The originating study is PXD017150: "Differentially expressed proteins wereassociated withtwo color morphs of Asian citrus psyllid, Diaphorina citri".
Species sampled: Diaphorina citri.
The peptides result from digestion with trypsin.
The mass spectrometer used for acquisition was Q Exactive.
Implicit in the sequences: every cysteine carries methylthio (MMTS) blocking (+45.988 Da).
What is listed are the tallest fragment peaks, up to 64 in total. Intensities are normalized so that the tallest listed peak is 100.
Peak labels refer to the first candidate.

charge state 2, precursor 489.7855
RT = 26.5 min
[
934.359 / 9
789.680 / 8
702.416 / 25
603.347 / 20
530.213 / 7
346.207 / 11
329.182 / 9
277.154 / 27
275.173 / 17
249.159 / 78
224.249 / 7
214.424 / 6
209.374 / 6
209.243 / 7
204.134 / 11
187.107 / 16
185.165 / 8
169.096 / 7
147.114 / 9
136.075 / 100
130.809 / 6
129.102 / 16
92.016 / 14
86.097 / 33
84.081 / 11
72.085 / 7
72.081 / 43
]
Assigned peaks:
y1 +K 147.11
y2 +G 204.13
y3 +A 275.17
y4 +A 346.21
y7 +SAV 603.35
y8 +V 702.42
b2 +YL 277.15
y1-H2O 129.10
y2-NH3 187.11
y4-NH3 329.18
a2 249.16
imm(V) 72.08
imm(K-NH3) 84.08
imm(L/I) 86.10
imm(Y) 136.08
Matches: {"YLVSAVAAGK": 0.99}
PTMs: none
Chemical formula: C45H75N11O13
Calculated monoisotopic mass: 977.5546 Da
Explained intensity: 82%
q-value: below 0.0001
Observed mass: 977.556 Da
Order taken from the database: Y1-L2, S4-V6